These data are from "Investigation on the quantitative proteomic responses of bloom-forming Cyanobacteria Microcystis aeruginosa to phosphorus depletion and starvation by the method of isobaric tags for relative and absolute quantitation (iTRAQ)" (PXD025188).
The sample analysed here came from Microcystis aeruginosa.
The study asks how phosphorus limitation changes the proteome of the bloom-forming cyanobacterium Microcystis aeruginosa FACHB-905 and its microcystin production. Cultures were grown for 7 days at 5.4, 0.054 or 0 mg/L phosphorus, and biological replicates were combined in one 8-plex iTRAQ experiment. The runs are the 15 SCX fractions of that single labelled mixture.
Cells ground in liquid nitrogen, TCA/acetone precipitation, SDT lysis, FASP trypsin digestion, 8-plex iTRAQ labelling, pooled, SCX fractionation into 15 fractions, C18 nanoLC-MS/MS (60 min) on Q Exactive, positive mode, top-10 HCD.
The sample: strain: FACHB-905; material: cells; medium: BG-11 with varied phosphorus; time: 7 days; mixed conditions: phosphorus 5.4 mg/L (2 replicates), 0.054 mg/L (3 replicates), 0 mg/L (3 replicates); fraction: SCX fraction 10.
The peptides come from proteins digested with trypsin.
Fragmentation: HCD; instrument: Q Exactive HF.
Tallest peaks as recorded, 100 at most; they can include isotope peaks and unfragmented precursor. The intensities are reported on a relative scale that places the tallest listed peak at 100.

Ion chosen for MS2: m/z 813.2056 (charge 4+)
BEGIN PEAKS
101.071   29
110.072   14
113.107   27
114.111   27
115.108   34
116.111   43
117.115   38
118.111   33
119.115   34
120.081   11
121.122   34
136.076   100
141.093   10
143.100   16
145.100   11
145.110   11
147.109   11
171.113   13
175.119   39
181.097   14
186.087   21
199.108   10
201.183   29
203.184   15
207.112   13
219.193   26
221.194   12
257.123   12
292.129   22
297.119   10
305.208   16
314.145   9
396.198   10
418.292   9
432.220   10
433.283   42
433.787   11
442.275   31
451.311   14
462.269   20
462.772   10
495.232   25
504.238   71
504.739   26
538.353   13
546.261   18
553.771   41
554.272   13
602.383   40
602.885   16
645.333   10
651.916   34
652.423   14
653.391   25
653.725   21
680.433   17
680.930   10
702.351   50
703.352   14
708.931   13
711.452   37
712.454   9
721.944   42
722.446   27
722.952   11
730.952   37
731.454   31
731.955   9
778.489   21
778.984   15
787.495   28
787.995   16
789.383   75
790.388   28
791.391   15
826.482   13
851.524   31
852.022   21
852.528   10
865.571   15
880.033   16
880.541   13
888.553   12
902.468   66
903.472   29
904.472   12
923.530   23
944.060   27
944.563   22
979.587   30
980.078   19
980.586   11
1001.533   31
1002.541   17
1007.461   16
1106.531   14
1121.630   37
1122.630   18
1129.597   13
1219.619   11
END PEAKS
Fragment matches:
y(1) +R 175.119
y(3) 2+ +GE 181.097
y(4) +A 432.220
y(5) +N 546.261
y(6) +V 645.333
y(7) +G 702.351
y(8) +S 789.383
y(9) +I 902.468
y(10) +V 1001.533
y(11) +Q 1129.597
b(2) +(itraq8)-QK(itraq8) 865.571
b(2) 2+ 433.283
b(4) 2+ +PI 538.353
b(5) 2+ +Q 602.383
b(6) 2+ +V 651.916
b(7) 2+ +G 680.433
b(8) 2+ +T 730.952
b(9) 2+ +I 787.495
b(10) 2+ +Q 851.524
b(11) 2+ +G 880.033
b(12) 2+ +Q 944.060
b(13) 2+ +A 979.587
b(8)-H2O 2+ 721.944
b(9)-H2O 2+ 778.489
internal-QG 186.087
internal-GQA 257.123
internal-YQ 292.129
internal-QGQ 314.145
immonium Q 101.071
immonium Y 136.076
tag reporter 113.107
tag reporter 114.111
tag reporter 115.108
tag reporter 116.111
tag reporter 117.115
tag reporter 118.111
tag reporter 119.115
tag reporter 121.122
b(2) 2+ 13C 433.787
b(5) 2+ 13C 602.885
b(6) 2+ 13C 652.423
b(7) 2+ 13C 680.930
y(7) 13C 703.352
b(8)-H2O 2+ 13C 722.446
b(8)-H2O 2+ 13C2 722.952
b(8) 2+ 13C 731.454
b(8) 2+ 13C2 731.955
b(9)-H2O 2+ 13C 778.984
b(9) 2+ 13C 787.995
y(8) 13C 790.388
y(8) 13C2 791.391
b(10) 2+ 13C 852.022
b(10) 2+ 13C2 852.528
b(11) 2+ 13C 880.541
y(9) 13C 903.472
y(9) 13C2 904.472
b(12) 2+ 13C 944.563
y(10) 13C 1002.541
What it could be:
- (itraq8)-QK(itraq8)PIQVGTIQGQAYQVISGVNAGER (very strong)
Share of listed intensity explained: 66%
Backbone bonds with an ion: 21 of 24
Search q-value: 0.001
Protein match: Putative HlyD family secretion protein (MAE_40900, B0JR43)
Protein positions: 441-465
Measured neutral mass: 3248.793 Da
Residues the ladder does not order: Q1-K2, P3-I4, G23-E24